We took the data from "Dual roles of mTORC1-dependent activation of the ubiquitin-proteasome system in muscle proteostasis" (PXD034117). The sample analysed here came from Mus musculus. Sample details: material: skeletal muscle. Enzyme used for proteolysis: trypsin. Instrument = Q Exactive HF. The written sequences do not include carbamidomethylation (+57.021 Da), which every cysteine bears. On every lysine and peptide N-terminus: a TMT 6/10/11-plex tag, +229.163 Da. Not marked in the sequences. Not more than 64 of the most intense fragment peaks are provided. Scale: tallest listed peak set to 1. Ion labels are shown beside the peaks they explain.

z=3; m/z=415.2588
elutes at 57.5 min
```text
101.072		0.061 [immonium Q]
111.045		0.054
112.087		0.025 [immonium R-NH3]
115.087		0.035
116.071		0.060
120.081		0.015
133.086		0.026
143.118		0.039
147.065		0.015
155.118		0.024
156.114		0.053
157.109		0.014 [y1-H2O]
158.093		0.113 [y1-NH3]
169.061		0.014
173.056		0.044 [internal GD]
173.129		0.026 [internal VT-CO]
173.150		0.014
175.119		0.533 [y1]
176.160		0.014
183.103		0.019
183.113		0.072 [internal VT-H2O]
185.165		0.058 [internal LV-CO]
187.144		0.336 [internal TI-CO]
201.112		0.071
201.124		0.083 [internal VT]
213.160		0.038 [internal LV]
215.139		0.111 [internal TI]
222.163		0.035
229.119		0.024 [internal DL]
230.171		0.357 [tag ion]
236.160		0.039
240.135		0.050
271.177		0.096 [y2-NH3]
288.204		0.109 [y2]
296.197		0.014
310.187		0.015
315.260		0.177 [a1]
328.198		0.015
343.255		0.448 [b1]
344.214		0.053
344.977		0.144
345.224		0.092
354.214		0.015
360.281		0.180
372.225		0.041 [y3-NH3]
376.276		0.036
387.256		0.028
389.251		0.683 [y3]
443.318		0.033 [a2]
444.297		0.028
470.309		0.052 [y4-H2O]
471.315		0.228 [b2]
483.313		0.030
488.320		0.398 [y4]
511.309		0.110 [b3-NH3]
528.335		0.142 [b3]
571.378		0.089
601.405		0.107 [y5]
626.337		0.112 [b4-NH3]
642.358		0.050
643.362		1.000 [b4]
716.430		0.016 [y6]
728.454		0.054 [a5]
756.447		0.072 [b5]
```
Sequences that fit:
* LQGDLVTIR: high, 99%
Modifications: only the fixed ones
Chemical formula: C52[13C]4H99N14[15N]O16
Error: +3.8 ppm
Explained intensity: 81%
Cleavages seen: 8 of 8
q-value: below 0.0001
Measured neutral mass: 1242.755 Da
Order not shown by the fragments: none